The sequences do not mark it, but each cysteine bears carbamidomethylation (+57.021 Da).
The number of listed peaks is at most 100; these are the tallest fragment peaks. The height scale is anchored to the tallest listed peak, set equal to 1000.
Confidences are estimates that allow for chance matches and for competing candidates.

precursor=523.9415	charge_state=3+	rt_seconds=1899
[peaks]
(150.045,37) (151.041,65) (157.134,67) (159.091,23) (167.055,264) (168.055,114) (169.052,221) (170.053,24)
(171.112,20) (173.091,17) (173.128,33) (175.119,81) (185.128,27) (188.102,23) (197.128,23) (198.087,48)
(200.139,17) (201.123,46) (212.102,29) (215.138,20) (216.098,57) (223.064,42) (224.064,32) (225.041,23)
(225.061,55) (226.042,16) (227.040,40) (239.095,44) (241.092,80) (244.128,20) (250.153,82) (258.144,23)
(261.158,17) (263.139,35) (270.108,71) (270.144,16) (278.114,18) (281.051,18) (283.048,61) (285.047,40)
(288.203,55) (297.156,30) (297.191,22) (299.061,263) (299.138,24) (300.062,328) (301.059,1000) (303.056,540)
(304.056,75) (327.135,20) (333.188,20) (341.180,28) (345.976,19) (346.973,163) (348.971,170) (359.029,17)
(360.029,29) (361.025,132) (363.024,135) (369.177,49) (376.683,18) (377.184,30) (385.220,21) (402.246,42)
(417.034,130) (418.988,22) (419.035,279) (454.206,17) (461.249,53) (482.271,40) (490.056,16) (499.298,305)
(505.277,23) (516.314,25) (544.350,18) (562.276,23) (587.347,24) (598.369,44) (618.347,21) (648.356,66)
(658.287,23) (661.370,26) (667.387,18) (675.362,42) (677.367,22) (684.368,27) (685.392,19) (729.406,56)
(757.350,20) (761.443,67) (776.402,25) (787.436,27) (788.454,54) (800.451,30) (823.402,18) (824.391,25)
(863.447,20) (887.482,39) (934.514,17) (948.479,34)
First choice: NTVPGDVSAMVPGGIR [90%]
PTMs: none
Calculated mass: 1568.7981 Da
Share of listed intensity explained: 14%
Bonds covered: 9 of 15
Measured neutral mass: 1568.803 Da
Order taken from the database: N1-T2, V3-V7
Ion assignments:
175.119: y1
188.102: a2
198.087: b2-H2O
216.098: b2
250.153: y5++
288.203: y2
297.156: b3-H2O
385.220: y4-NH3
402.246: y4
482.271: y5-NH3
499.298: y5
598.369: y6
729.406: y7
800.451: y8
823.402: b9-H2O
887.482: y9

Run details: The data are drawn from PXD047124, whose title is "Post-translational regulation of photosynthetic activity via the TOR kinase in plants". Sample organism: Nicotiana benthamiana. Sample conditions: material: leaf; treatment: biotin labelling; time: 30 min; extract: streptavidin enrichment of biotinylated proteins. Digestion of the proteins employed trypsin. Setup: Q Exactive, HCD.